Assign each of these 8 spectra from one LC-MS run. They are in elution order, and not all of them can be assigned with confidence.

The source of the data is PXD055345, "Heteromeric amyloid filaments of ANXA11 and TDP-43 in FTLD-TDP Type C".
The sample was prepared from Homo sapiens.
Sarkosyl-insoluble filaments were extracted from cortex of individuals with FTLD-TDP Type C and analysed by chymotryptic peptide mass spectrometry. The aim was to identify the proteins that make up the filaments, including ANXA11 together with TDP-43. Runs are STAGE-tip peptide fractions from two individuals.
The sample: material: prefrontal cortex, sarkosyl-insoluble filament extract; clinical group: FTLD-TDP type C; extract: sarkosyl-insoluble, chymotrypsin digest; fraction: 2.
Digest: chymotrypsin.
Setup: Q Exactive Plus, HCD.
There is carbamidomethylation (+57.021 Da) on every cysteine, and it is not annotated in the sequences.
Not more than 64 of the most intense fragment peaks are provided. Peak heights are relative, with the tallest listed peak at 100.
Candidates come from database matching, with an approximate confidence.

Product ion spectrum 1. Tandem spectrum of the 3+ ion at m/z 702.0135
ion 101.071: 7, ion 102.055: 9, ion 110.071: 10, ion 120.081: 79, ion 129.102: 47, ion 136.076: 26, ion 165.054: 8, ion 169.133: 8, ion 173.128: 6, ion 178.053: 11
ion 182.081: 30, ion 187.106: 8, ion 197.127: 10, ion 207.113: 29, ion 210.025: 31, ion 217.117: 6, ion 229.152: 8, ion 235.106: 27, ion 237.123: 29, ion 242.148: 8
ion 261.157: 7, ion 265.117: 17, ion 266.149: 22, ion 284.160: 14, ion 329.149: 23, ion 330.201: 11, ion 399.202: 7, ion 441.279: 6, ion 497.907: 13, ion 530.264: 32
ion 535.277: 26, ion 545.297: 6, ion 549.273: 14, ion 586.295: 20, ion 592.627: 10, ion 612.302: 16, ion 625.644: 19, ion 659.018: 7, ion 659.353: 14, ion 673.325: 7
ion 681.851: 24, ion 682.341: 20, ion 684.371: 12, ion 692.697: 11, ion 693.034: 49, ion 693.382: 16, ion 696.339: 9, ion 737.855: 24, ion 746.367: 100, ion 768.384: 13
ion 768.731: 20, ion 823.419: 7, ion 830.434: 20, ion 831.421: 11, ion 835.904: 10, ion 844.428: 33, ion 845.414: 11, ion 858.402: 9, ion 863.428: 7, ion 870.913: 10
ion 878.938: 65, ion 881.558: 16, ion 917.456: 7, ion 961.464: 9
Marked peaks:
182.081,y1 +Y
329.149,y2 +F
612.302,y5 +PVS
549.273,b9²⁺
681.851,b12²⁺ +PPA
746.367,b13²⁺ +E
844.428,b15²⁺ +PV
737.855,b13-NH3²⁺
878.938,b16-H2O²⁺
266.149,int(PPA)
284.160,int(PVS)
102.055,imm. E
120.081,imm. F
136.076,imm. Y
Proposed sequence: RRERPGSEEPPAEPVSFY via the M+1 peak
P(correct): 0.90
PTMs: none
Protein: Aminopeptidase B (RNPEP, Q9H4A4)
Protein positions: 94-111

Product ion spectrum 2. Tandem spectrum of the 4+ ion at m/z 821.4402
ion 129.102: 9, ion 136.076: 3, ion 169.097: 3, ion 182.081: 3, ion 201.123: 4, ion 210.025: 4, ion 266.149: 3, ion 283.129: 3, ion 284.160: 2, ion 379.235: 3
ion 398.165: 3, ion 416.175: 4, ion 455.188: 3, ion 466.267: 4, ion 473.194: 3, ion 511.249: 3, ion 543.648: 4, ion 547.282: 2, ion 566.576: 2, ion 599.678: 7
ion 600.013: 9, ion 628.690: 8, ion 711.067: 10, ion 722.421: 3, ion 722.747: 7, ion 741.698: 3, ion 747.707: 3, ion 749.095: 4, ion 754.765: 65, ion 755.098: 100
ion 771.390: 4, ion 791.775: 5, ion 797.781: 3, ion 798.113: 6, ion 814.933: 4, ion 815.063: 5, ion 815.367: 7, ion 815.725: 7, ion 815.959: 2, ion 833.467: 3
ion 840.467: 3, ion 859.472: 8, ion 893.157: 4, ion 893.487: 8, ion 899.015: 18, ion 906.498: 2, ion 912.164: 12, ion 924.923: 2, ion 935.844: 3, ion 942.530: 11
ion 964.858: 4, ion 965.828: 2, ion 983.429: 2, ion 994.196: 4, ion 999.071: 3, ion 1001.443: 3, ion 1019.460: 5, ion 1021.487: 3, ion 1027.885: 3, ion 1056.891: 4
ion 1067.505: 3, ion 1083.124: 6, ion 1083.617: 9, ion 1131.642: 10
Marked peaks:
543.648,y16³⁺
899.015,y18²⁺ +PA
599.678,y18³⁺
942.530,y19²⁺ +S
628.690,y19³⁺
999.071,y20²⁺ +L
1083.124,y22²⁺ +PA
722.421,y22³⁺
1131.642,y23²⁺ +P
754.765,y23³⁺
797.781,y24³⁺ +E
840.467,y26³⁺ +GA
859.472,y27³⁺ +G
893.157,y28³⁺ +T
912.164,y29³⁺ +G
935.844,y30³⁺ +A
964.858,y31³⁺ +S
201.123,b2 +IS
1019.460,b12
284.160,b3-H2O
1001.443,b12-H2O
169.097,int(PA)
266.149,int(PPA)
379.235,int(PPAL)
466.267,int(PPALS)
600.013,y18³⁺+i
755.098,y23³⁺+i
798.113,y24³⁺+i
893.487,y28³⁺+i
1083.617,y22²⁺+i
Proposed sequence: ISTSSAGTGGAEPPALSPAPASPARPVSPAPGRRL via the M+2 peak
P(correct): 0.90
PTMs: none
Protein: Arf-GAP with GTPase, ANK repeat and PH domain-containing protein 2 (AGAP2, Q99490)
Protein positions: 78-112

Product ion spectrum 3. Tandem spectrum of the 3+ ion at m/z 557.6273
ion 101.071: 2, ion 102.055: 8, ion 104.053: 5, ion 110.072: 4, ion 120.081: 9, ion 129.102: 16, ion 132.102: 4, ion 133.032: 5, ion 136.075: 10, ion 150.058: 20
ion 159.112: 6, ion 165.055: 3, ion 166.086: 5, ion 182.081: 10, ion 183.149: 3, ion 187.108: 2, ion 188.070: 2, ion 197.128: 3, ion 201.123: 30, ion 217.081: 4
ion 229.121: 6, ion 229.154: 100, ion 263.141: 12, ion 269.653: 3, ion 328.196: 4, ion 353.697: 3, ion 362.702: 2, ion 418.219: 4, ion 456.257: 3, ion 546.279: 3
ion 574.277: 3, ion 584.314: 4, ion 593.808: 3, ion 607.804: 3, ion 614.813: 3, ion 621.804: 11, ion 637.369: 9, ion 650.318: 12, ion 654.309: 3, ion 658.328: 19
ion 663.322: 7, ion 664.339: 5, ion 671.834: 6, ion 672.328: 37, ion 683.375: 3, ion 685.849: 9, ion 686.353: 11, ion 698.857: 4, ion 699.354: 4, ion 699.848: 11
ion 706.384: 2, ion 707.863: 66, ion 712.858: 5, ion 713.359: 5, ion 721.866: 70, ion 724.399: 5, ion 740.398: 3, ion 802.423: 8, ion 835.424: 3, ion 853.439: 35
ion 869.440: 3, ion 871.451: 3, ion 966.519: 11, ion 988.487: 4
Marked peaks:
132.102,y1 +L
229.154,y2 +P
802.423,y7
988.487,y9 +GE
686.353,y12²⁺ +RQV
229.121,b2 +DI
456.257,b4 +AR
584.314,b5 +Q
683.375,b6 +V
740.398,b7 +G
869.440,b8 +E
621.804,b11²⁺ +GCR
672.328,b12²⁺ +T
721.866,b13²⁺ +V
663.322,b12-H2O²⁺
712.858,b13-H2O²⁺
713.359,b13-NH3²⁺
201.123,a2
197.128,int(VP)
101.071,imm. Q
102.055,imm. E
Proposed sequence: DIARQVGEGCRTVPL
P(correct): 0.99
PTMs: only the fixed ones
Protein: Septin-6 (SEPTIN6, Q14141)
Protein positions: 5-19

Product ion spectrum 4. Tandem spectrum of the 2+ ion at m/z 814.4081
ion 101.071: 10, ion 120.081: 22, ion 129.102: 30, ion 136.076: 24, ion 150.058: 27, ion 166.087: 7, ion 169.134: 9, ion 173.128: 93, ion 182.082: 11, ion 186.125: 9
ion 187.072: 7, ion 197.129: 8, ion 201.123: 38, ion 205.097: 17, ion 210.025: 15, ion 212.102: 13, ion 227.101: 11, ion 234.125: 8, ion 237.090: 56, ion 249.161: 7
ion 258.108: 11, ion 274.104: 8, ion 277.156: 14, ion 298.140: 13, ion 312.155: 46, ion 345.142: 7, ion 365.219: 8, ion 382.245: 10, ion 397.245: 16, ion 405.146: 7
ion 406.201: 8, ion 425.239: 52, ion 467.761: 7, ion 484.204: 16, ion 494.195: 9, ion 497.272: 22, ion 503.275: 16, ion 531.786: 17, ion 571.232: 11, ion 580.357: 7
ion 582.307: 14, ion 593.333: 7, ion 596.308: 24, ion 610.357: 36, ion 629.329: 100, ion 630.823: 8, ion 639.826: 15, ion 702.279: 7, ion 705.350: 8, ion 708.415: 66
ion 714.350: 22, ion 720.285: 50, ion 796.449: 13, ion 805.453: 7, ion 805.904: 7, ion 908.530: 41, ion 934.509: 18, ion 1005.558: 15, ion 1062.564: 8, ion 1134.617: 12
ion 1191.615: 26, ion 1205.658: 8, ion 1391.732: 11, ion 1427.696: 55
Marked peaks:
150.058,y1 +M
237.090,y2 +S
494.195,y5 +AGE
720.285,y7 +PE
1427.696,y13
714.350,y13²⁺
201.123,b2 +TV
908.530,b8
1134.617,b10 +PE
1205.658,b11 +A
1391.732,b13 +GE
405.146,y4-H2O
702.279,y7-H2O
705.350,y13-H2O²⁺
173.128,a2
805.904,prec-NH3²⁺
258.108,int(EAG)
274.104,int(GES)
298.140,int(PEA)
345.142,int(AGES)
484.204,int(PEAGE)
571.232,int(PEAGES)
580.357,int(PNVRL)
708.415,int(PNVRLQ)
101.071,imm. Q
Proposed sequence: TVPNVRLQPEAGESM
P(correct): 0.90
PTMs: none
Protein: Cyclin-dependent kinase 14 (CDK14, O94921)
Protein positions: 437-451

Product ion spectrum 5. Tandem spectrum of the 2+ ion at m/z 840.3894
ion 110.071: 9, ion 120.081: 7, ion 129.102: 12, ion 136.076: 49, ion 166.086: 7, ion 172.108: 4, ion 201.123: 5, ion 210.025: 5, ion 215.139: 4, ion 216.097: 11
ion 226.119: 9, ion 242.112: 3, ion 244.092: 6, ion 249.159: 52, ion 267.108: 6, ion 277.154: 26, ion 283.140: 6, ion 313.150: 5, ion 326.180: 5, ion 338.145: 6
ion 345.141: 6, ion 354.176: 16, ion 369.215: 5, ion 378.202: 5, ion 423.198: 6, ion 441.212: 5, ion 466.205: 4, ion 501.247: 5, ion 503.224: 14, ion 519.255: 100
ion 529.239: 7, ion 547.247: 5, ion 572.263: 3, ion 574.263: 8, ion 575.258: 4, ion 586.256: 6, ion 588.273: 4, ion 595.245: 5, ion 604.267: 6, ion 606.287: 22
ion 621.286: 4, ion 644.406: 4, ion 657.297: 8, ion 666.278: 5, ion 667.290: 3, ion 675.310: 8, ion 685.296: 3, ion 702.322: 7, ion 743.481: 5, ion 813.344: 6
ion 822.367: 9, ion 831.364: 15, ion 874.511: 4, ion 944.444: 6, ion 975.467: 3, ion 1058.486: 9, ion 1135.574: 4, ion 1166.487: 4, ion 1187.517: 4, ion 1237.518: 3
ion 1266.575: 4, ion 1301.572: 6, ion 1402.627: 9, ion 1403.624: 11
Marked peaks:
166.086,y1 +F
503.224,y4 +HEA
574.263,y5 +A
702.322,y6 +Q
831.364,y7 +E
944.444,y8 +I
1058.486,y9 +N
1187.517,y10 +E
1301.572,y11 +N
1402.627,y12 +T
277.154,b2 +YL
378.202,b3 +T
621.286,b5 +NE
685.296,y6-NH3
813.344,y7-H2O
604.267,b5-NH3
249.159,a2
215.139,int(LT)
216.097,int(TN)
244.092,int(NE)
267.108,int(HE)
338.145,int(AHE)
345.141,int(TNE)
466.205,int(EQAH)
110.071,imm. H
120.081,imm. F
136.076,imm. Y
1403.624,y12+i
Proposed sequence: YLTNENIEQAHEAF via the M+1 peak
P(correct): 0.99
PTMs: none
Protein: Superkiller complex protein 3 (SKIC3, Q6PGP7)
Protein positions: 871-884

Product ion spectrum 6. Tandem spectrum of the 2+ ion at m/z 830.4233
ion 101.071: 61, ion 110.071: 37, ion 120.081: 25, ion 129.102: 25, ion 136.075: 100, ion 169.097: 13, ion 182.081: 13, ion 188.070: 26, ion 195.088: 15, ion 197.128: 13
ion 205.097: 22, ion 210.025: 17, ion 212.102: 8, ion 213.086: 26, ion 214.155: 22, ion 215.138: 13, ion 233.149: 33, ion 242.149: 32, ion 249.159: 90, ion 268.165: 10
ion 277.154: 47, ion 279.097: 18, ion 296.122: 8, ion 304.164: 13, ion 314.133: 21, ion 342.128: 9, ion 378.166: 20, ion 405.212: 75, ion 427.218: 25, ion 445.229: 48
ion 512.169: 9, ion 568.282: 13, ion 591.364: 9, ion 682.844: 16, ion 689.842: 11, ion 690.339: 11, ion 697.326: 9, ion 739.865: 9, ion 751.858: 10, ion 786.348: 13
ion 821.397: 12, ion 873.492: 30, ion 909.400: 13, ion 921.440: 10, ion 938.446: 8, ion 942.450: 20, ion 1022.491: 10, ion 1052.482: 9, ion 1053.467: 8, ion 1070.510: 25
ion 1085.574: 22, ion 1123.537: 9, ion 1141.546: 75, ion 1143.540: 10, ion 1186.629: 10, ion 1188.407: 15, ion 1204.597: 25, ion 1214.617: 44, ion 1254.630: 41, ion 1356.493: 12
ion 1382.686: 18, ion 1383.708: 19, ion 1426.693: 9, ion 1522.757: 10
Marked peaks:
233.149,y2 +TL
445.229,y4 +PD
786.348,y7 +PDE
942.450,y8 +R
1070.510,y9 +Q
1141.546,y10 +A
1254.630,y11 +I
1382.686,y12 +Q
277.154,b2 +YL
405.212,b3 +Q
873.492,b7
1085.574,b9 +PD
1214.617,b10 +E
1426.693,b12 +PD
215.138,y2-H2O
427.218,y4-H2O
1123.537,y10-H2O
682.844,y12-H2O²⁺
249.159,a2
213.086,int(PD)
214.155,int(LQ-CO)
242.149,int(LQ)
296.122,int(PDT-H2O)
314.133,int(PDT)
342.128,int(PDE)
101.071,imm. Q
136.075,imm. Y
Proposed sequence: YLQIAQRPDEPDTL via the M+1 peak
P(correct): 0.99
PTMs: none
Protein: Nuclear pore complex protein Nup205 (NUP205, Q92621)
Protein positions: 1428-1441

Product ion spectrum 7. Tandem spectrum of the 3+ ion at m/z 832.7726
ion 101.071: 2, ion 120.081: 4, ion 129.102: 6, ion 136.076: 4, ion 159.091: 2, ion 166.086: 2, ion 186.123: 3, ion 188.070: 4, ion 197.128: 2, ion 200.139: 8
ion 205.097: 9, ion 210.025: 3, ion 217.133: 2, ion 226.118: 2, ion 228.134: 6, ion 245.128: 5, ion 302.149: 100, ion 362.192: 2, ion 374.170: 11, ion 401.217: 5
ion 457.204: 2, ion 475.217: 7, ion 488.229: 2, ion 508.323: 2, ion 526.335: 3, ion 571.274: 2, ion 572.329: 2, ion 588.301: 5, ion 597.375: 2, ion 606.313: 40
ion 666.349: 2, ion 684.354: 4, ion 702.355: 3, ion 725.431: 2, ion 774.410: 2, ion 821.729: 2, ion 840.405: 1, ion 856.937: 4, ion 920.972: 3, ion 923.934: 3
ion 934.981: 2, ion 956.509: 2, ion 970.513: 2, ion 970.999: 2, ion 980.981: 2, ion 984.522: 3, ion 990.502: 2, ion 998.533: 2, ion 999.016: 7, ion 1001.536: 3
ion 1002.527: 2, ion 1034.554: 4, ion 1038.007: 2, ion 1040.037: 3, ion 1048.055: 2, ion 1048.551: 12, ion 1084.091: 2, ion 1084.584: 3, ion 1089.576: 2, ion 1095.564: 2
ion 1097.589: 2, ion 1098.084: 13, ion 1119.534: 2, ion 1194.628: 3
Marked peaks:
205.097,y1 +W
302.149,y2 +P
401.217,y3 +V
228.134,b2 +NI
526.335,b5 +GKL
597.375,b6 +A
725.431,b7 +Q
1001.536,b9 +FE
856.937,b15²⁺
920.972,b16²⁺ +Q
970.513,b17²⁺ +V
999.016,b18²⁺ +G
1048.551,b19²⁺ +V
1098.084,b20²⁺ +V
1097.589,y19-H2O²⁺
508.323,b5-H2O
984.522,b9-NH3
990.502,b18-NH3²⁺
1040.037,b19-NH3²⁺
1089.576,b20-NH3²⁺
200.139,a2
186.123,int(GK)
197.128,int(VP)
374.170,int(FEP)
101.071,imm. Q
120.081,imm. F
159.091,imm. W
Proposed sequence: NIGKLAQFEPSQRQN(deam)QVGVVPW
P(correct): 0.65
Competing matches: NIGKLAQFEPSQ(deam)RQNQVGVVPW - 0.15; NIGKLAQFEPSQRQ(deam)NQVGVVPW - 0.15
The peaks do not settle the modification site.
Protein: ATP-dependent RNA helicase A (DHX9, Q08211)
Protein positions: 311-332

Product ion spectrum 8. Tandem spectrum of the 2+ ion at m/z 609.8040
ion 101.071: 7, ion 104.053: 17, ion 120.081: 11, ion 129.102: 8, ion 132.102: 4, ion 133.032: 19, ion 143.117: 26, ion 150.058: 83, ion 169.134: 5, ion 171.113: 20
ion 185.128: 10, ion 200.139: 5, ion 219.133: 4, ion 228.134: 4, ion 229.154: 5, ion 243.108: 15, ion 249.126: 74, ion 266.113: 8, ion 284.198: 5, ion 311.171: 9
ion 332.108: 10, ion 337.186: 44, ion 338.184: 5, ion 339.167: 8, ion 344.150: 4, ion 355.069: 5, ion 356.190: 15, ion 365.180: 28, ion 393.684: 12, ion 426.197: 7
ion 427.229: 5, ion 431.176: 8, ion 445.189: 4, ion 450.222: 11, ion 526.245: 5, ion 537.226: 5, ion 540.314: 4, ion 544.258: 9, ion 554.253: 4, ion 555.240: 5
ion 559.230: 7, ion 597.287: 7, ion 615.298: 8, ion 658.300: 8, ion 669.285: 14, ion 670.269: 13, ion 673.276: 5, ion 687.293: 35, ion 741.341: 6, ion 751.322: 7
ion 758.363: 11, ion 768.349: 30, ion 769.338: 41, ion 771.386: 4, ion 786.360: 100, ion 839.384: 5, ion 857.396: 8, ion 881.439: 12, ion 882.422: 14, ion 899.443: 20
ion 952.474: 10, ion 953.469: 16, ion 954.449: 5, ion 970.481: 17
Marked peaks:
150.058,y1 +M
249.126,y2 +V
243.108,b2 +QN
356.190,b3 +I
687.293,b6 +SED
786.360,b7 +V
899.443,b8 +L
970.481,b9 +A
338.184,b3-H2O
339.167,b3-NH3
426.197,b4-NH3
554.253,b5-H2O
555.240,b5-NH3
669.285,b6-H2O
670.269,b6-NH3
768.349,b7-H2O
769.338,b7-NH3
881.439,b8-H2O
882.422,b8-NH3
952.474,b9-H2O
101.071,a1
758.363,a7
143.117,int(AV-CO)
171.113,int(AV)
185.128,int(LA)
200.139,int(NI-CO)
228.134,int(NI)
284.198,int(VLA)
332.108,int(SED)
431.176,int(SEDV)
445.189,int(ISED)
104.053,imm. M
Proposed sequence: QNISEDVLAVM
P(correct): 0.99
PTMs: none
Protein: Cytoskeleton-associated protein 5 (CKAP5, Q14008)
Protein positions: 395-405